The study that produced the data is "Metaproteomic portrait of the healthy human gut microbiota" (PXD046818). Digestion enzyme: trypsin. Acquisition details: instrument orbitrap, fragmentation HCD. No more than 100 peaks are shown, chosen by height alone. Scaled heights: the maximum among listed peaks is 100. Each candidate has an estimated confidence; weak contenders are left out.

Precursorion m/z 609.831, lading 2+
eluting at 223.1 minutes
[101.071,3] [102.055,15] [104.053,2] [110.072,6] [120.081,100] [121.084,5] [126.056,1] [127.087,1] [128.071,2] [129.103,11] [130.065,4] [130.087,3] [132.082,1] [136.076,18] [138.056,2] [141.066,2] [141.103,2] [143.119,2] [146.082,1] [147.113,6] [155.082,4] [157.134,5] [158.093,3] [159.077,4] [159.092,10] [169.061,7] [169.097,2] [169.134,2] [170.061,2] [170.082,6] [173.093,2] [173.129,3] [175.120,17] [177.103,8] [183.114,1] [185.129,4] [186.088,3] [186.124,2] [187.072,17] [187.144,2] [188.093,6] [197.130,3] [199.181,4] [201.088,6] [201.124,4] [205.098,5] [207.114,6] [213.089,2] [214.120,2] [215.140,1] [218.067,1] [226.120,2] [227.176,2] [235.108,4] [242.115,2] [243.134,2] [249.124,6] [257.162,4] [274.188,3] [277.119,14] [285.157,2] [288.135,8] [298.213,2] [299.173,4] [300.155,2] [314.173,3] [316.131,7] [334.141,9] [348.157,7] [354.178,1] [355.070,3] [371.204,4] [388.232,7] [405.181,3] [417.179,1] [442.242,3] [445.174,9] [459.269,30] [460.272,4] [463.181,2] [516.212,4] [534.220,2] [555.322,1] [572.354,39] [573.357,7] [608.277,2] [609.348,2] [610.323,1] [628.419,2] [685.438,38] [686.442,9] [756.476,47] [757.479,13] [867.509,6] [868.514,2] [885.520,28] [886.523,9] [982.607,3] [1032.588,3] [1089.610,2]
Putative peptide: EGFEALIANVR
Confidence: 0.99
Not ruled out: none
Share of listed intensity explained: 77% | Bonds covered: 10 of 10 | Measured neutral mass: 1217.647 Da | Residues whose order the peaks leave open: none
Fragment ions: 175.120 [y1], 274.188 [y2], 388.232 [y3], 459.269 [y4], 572.354 [y5], 685.438 [y6], 756.476 [y7], 885.520 [y8], 1032.588 [y9], 1089.610 [y10], 187.072 [b2], 334.141 [b3], 463.181 [b4], 534.220 [b5], 158.093 [y1-NH3], 257.162 [y2-NH3], 371.204 [y3-NH3], 442.242 [y4-NH3], 555.322 [y5-NH3], 867.509 [y8-H2O], 169.061 [b2-H2O], 316.131 [b3-H2O], 445.174 [b4-H2O], 516.212 [b5-H2O], 102.055 [a1], 159.077 [a2], 157.134 [int. AL-CO], 173.093 [int. EA-CO], 177.103 [int. GF-CO], 185.129 [int. AL], 186.088 [int. AN], 186.124 [int. NV-CO], 199.181 [int. LI-CO], 201.088 [int. EA], 205.098 [int. GF], 214.120 [int. NV], 227.176 [int. LI], 249.124 [int. FE-CO], 277.119 [int. FE], 285.157 [int. ANV], 298.213 [int. ALI], 299.173 [int. IAN], 314.173 [int. EAL], 348.157 [int. FEA], 405.181 [int. GFEA], 120.081 [imm. F], 121.084 [imm. F isotope], 460.272 [y4 isotope], 573.357 [y5 isotope], 686.442 [y6 isotope], 757.479 [y7 isotope], 868.514 [y8-H2O isotope], 886.523 [y8 isotope]